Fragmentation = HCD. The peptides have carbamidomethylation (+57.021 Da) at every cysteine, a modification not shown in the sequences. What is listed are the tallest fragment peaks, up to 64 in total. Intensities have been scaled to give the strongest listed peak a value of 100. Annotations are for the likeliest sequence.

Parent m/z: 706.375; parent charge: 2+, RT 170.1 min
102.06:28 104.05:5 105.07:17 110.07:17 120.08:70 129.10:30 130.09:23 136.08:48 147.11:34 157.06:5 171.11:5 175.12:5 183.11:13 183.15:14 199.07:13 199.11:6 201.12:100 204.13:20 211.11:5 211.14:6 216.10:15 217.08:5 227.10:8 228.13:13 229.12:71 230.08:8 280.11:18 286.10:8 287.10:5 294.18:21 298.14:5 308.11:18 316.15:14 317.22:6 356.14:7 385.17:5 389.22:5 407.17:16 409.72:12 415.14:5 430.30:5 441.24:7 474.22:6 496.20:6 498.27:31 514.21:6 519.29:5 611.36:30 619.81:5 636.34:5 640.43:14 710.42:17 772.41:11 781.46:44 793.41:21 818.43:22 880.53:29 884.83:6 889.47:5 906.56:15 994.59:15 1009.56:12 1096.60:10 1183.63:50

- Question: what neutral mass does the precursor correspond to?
  It is 1410.735 Da, since (m/z − 1.00728) × 2 gives that value.

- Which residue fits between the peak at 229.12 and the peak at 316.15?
  That is a gap of 87.03, so it matches serine (S) (residue mass 87.03).

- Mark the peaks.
  147.11: y1+ +K | 294.18: y2+ +F | 441.24: y3+ +F | 498.27: y4+ +G | 611.36: y5+ +I | 710.42: y6+ +V | 781.46: y7+ +A | 880.53: y8+ +V | 1096.60: y10+ +SE | 1183.63: y11+ +S | 229.12: b2+ +VE | 316.15: b3+ +S | 129.10: y1-H2O+ | 130.09: y1-NH3+ | 211.11: b2-H2O+ | 298.14: b3-H2O+ | 385.17: b4-H2O+ | 514.21: b5-H2O+ | 201.12: a2+ | 171.11: internal VA | 199.07: internal ES-H2O | 217.08: internal ES | 102.06: Imm-E | 120.08: Imm-F

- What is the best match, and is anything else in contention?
  VESSEVAVIGFFK (very strong)